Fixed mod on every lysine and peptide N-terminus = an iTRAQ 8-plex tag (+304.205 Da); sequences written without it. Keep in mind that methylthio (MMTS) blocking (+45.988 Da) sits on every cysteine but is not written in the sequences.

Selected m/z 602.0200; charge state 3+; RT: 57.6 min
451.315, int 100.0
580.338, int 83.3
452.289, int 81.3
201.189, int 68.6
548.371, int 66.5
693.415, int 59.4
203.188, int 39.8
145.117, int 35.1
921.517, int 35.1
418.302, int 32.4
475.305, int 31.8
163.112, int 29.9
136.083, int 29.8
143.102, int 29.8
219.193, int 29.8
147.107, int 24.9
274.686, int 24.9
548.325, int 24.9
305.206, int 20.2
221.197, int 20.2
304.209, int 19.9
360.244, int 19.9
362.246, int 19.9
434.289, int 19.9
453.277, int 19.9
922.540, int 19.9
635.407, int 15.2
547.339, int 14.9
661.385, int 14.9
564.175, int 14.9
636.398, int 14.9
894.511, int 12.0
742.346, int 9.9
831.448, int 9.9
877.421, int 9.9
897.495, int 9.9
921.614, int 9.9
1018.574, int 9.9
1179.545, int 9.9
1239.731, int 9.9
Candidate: FQILDFTSPK - confident, 99%
Chemical formula: C71[13C]14H134N18[15N]2O22
Monoisotopic mass: 1803.0392 Da
Bonds covered: 7 of 9
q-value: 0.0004
Species: Homo sapiens
Measured neutral mass: 1803.038 Da
Residues whose order the peaks leave open: L4-D5, F6-T7
Explained peaks:
451.315, int 100.0 [y1+]
580.338, int 83.3 [b2+]
452.289, int 81.3 [b1+]
201.189, int 68.6 [unknown]
548.371, int 66.5 [y2+]
693.415, int 59.4 [b3+]
203.188, int 39.8 [unknown]
145.117, int 35.1 [unknown]
921.517, int 35.1 [b5+]
418.302, int 32.4 [unknown]
475.305, int 31.8 [unknown]
163.112, int 29.9 [unknown]
136.083, int 29.8 [unknown]
143.102, int 29.8 [unknown]
219.193, int 29.8 [unknown]
147.107, int 24.9 [unknown]
274.686, int 24.9 [y2++]
548.325, int 24.9 [unknown]
305.206, int 20.2 [unknown]
221.197, int 20.2 [unknown]
304.209, int 19.9 [unknown]
360.244, int 19.9 [unknown]
362.246, int 19.9 [unknown]
434.289, int 19.9 [y1-NH3+]
453.277, int 19.9 [unknown]
922.540, int 19.9 [unknown]
635.407, int 15.2 [y3+]
547.339, int 14.9 [unknown]
661.385, int 14.9 [unknown]
564.175, int 14.9 [unknown]
636.398, int 14.9 [unknown]
894.511, int 12.0 [unknown]
742.346, int 9.9 [unknown]
831.448, int 9.9 [unknown]
877.421, int 9.9 [unknown]
897.495, int 9.9 [unknown]
921.614, int 9.9 [unknown]
1018.574, int 9.9 [unknown]
1179.545, int 9.9 [unknown]
1239.731, int 9.9 [unknown]

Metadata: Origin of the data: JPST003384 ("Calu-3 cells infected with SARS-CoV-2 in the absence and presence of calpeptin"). The sample was sourced from Homo sapiens. The sample: strain: Calu-3; material: cells. Proteolytic enzyme: trypsin. Tandem mass spectra were obtained on TripleTOF 5600.